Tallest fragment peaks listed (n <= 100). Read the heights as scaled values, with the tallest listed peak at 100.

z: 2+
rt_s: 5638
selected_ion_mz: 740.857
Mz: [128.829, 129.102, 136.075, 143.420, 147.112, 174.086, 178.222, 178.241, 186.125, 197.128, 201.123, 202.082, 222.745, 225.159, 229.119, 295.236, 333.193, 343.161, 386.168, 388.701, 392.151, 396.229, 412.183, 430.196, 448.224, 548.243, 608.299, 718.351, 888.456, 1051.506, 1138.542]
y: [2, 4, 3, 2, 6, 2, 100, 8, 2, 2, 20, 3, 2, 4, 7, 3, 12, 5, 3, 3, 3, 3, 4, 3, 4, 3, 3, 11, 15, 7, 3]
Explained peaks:
- y1 +K, 147.112
- y2 +W, 333.193
- y3 +D, 448.224
- y6 +GNV, 718.351
- y8 +GL, 888.456
- y9 +Y, 1051.506
- y10 +S, 1138.542
- b2 +DL, 229.119
- b3 +N, 343.161
- b4 +S, 430.196
- y1-H2O, 129.102
- b4-H2O, 412.183
- a2, 201.123
- internal-NS-CO, 174.086
- internal-NS, 202.082
- internal-GNVD, 386.168
- immonium Y, 136.075
ID: DLNSYGLGNVDWK (0.99)
Theoretical neutral mass: 1479.6994 Da; Intensity explained: 45%

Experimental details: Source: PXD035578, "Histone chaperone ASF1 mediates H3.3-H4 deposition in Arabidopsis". The analysed material came from Arabidopsis thaliana. Sample details: strain: Col-0; method: IP-MS, 140 min gradient, Orbitrap. Protease for the digest: trypsin. Frag. method: HCD.